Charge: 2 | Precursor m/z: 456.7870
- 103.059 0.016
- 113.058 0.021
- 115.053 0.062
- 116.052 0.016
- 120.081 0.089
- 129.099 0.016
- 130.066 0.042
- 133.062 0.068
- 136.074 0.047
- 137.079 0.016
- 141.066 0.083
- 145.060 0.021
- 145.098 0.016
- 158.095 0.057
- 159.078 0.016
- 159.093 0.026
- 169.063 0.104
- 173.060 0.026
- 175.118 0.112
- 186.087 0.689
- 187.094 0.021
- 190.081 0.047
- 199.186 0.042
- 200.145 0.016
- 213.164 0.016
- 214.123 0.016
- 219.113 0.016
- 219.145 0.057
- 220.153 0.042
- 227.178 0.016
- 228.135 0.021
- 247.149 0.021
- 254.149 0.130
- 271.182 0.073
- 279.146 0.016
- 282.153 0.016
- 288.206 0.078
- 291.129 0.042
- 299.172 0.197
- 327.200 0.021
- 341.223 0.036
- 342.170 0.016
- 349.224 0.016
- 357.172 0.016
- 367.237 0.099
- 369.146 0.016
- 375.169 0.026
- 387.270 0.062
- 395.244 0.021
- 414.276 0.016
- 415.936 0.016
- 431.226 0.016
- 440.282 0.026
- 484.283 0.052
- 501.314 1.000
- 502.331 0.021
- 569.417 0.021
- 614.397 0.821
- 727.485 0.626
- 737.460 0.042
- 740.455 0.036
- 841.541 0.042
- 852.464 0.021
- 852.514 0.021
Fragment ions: {"y1+": 175.12, "y2+": 288.21, "y3+": 387.27, "y4+": 501.31, "y5+": 614.40, "y6+": 727.49, "y7+": 841.54, "b2+": 186.09, "b3+": 299.17, "y4-NH3+": 484.28, "b2-NH3+": 169.06, "a2+": 158.10, "a3+": 271.18, "internal LL": 227.18, "internal NL": 228.14}
Top hit: ANLLNVLR (high)
Share of listed intensity explained: 72% | Backbone bonds with an ion: 7 of 7 | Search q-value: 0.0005 | Observed mass: 911.559 Da

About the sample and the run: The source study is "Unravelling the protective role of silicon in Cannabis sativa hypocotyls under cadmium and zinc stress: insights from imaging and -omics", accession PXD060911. The sample was sourced from Cannabis sativa. Sample details: material: hypocotyl; treatment: cadmium + silicon. The digest was prepared with trypsin. The mass spectrometer used was TripleTOF 6600, with CID as the fragmentation method.